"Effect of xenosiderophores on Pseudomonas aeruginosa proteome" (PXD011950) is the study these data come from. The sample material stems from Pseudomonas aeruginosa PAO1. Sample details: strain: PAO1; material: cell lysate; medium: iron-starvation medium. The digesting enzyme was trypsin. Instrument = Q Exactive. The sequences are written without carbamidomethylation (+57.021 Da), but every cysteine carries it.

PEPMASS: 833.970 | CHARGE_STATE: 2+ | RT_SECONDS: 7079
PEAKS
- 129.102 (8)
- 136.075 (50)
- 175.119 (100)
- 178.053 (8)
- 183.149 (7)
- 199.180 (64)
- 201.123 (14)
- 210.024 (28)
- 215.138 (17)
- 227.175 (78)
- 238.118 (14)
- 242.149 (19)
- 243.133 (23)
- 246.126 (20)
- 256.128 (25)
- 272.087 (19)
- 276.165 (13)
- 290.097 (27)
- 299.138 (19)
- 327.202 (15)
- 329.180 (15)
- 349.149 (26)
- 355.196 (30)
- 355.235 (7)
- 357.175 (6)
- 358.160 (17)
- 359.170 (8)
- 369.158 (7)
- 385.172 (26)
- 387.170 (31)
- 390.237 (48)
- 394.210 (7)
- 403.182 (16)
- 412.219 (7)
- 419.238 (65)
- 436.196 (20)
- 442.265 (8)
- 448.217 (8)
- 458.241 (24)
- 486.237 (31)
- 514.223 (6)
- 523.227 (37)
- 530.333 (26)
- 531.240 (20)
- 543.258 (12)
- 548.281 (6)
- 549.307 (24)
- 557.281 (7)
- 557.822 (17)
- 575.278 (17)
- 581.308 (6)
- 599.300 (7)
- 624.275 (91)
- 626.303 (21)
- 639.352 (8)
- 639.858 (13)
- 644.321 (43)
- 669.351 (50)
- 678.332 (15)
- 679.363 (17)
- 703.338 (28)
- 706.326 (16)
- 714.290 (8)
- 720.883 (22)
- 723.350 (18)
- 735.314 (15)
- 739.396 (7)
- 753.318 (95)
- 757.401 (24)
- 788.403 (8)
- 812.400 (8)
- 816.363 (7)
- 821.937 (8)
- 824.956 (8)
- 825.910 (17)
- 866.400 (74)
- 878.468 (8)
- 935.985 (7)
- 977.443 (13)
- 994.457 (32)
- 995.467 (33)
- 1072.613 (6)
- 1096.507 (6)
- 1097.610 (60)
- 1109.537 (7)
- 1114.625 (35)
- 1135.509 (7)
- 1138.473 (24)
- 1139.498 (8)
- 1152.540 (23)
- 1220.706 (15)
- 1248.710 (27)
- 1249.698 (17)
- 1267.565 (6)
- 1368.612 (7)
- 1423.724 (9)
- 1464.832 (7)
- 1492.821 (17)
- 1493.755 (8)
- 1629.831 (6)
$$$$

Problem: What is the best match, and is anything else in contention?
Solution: {"LIYYPLVTREPFR": "secure"}

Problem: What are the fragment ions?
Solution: 136.075 imm(Y), 175.119 y1, 199.180 a2, 227.175 b2, 390.237 b3, 394.210 y6-H2O^2+, 419.238 y3, 548.281 y4, 549.307 y9-NH3^2+, 557.822 y9^2+, 639.352 y10^2+, 720.883 y11^2+, 788.403 y6-NH3, 824.956 prec-H2O^2+, 1097.610 y9-NH3, 1114.625 y9, 1423.724 y11-NH3, 1492.821 b12

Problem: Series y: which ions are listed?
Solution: y1, y3, y4, y9, y10 and y11.

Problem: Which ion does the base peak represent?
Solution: That's y1 at m/z 175.119, in other words the last residue (R), charge 1+.

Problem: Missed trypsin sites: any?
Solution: Yes; the enzyme missed 1, after R9.

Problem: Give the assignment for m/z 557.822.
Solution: mz=557.822; ion=y9^2+; description=the last 9 residues (PLVTREPFR), charge 2+